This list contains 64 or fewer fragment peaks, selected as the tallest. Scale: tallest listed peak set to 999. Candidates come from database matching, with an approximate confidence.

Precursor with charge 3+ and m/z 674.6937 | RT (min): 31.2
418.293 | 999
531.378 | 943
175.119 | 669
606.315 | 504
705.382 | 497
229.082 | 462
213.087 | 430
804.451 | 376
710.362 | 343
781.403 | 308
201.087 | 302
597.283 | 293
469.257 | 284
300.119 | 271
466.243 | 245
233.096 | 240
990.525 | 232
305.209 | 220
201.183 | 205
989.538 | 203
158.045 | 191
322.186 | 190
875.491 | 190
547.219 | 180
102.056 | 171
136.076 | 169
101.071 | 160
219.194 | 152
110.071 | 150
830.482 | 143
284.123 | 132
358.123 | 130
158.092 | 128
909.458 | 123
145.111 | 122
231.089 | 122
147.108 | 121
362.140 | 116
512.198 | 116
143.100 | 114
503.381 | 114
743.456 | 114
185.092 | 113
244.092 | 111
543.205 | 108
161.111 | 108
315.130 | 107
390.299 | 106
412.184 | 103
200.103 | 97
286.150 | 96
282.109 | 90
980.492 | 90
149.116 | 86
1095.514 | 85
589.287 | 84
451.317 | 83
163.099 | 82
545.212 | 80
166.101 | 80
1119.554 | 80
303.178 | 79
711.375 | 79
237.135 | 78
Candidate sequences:
1) [+304.2054]-LIPDSPDAQALMYQR - secure
Formula: C82[13C]7H144N23[15N]O27S
Error: +1.7 ppm
Share of listed intensity explained: 47%
Bonds covered: 13 of 14
Observed mass: 2021.059 Da
Order not shown by the fragments: P3-D4
Assigned peaks: {"imm Q": 101.071, "imm Y": 136.076, "y1-NH3": 158.092, "y1": 175.119, "internal PDS-H2O": 282.109, "internal PDA": 284.123, "y2-NH3": 286.150, "internal PDS": 300.119, "y2": 303.178, "cleaved tag": 305.209, "internal DAQ": 315.130, "a1": 390.299, "internal PDAQ": 412.184, "b1": 418.293, "y3": 466.243, "a2": 503.381, "internal PDSPD": 512.198, "b2": 531.378, "y4": 597.283, "y5": 710.362, "b4": 743.456, "y6": 781.403, "b5": 830.482, "y7": 909.458, "y8": 980.492, "y9": 1095.514}

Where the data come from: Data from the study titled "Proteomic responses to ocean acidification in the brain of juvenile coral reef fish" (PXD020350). Sample source (organism): Acanthochromis polyacanthus. Recorded for this sample: material: whole brain; time: juvenile, 5 weeks old; extract: protein, tryptic peptides, SCX fractionated; mixed channels: control and elevated CO2 (short-term, long-term, inter-generational) for sensitive and tolerant parental phenotypes. Enzyme: trypsin. Spectra from Q Exactive HF.